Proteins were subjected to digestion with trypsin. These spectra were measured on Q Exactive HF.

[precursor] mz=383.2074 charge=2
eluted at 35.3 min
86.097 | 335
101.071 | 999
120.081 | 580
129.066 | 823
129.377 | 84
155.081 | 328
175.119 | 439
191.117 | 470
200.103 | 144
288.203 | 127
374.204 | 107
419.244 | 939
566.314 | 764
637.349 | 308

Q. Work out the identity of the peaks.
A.
86.097	immonium L/I
101.071	a2
120.081	immonium F
129.066	b2
175.119	y1
200.103	b3
288.203	y2
374.204	precursor-H2O++
419.244	y3
566.314	y4
637.349	y5

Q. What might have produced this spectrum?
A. GAAFMLR
Certainty: firm, 99%
Alternatives: none close

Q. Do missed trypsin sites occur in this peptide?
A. No site was missed.

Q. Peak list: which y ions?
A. y1, y2, y3, y4 and y5.

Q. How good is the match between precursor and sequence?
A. The computed m/z is 383.2074; the error is therefore -0.1 ppm.